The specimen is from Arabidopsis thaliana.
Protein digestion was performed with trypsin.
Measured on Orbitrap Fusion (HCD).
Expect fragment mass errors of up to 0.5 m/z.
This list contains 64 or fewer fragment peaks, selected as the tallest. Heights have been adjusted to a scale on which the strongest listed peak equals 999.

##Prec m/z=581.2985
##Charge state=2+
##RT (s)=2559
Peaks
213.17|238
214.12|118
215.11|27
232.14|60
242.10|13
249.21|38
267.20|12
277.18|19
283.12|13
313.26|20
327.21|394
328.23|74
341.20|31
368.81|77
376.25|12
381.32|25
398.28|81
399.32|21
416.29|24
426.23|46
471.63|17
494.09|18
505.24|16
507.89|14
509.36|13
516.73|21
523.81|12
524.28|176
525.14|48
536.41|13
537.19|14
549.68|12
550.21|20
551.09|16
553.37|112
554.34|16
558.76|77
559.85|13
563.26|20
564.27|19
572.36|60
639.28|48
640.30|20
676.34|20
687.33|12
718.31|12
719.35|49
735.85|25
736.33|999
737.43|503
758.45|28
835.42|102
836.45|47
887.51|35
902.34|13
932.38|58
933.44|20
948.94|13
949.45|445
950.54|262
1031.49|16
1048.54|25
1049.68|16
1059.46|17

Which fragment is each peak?
232.14 [y2 +GR], 524.28 [y4 +YE], 639.28 [y5 +D], 736.33 [y6 +P], 368.81 [y6++], 835.42 [y7 +V], 949.45 [y8 +N], 1048.54 [y9 +V], 213.17 [b2 +LV], 327.21 [b3 +N], 426.23 [b4 +V], 719.35 [y6-NH3], 932.38 [y8-NH3], 398.28 [a4], 572.36 [precursor-H2O++], 525.14 [y4 13C], 640.30 [y5 13C], 737.43 [y6 13C], 836.45 [y7 13C], 933.44 [y8-NH3 13C], 950.54 [y8 13C], 1049.68 [y9 13C]

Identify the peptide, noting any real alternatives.
1) LVNVPDYEGR (very strong)

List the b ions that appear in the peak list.
b2, b3 and b4.

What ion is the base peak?
The peak at m/z 736.33 belongs to y6, i.e. the last 6 residues (PDYEGR), charge 1+.

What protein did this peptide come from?
EMB2765 (AXX17_At2g35650, A0A178VV92), residues 1240 to 1249; the same sequence is also encoded elsewhere (other genes: 4).

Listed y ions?
y2, y4, y5, y6, y7, y8 and y9.